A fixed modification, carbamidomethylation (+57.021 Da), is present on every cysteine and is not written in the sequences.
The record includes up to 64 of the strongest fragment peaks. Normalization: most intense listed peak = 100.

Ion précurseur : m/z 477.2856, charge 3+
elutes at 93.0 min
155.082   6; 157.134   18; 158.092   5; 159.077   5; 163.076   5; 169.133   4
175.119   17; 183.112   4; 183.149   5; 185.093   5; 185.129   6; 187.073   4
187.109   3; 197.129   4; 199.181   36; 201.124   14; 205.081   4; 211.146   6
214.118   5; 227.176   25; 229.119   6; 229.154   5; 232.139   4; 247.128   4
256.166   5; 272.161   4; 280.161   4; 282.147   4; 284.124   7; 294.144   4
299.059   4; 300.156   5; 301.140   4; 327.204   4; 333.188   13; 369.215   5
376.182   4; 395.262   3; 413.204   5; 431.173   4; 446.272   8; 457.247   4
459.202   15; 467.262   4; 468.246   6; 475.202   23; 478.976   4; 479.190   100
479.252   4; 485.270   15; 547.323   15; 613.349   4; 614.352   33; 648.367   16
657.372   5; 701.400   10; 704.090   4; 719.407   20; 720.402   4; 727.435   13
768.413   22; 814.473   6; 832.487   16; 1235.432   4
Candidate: SALAAAILATTLTGR 99%
Precursor mass error: +3.5 ppm
Cleavages seen: 11 of 14
Source protein: Centrosomal protein of 89 kDa (CEP89, Q96ST8)
Location: 50-64
Taxon: Homo sapiens
Neutral mass: 1428.835 Da
Labelled peaks:
y1+: 175.119
y2+: 232.139
y3+: 333.188
y4+: 446.272
y5+: 547.323
y6+: 648.367
y7+: 719.407
y8+: 832.487
b2+: 159.077
b3+: 272.161
b6+: 485.270
y1-NH3+: 158.092
y7-H2O+: 701.400
y8-H2O+: 814.473
b6-H2O+: 467.262
int(AAA): 214.118
int(ALA): 256.166
int(ALAA): 327.204

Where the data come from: Material from Homo sapiens was analysed. Cell lysate kinase enrichment on beads with three covalently bound kinase inhibitors (MIB assay), on-column trypsin digestion elution; LC-MS/MS on Q Exactive. Enzymatic digestion was performed using trypsin. How were the ions fragmented? By HCD.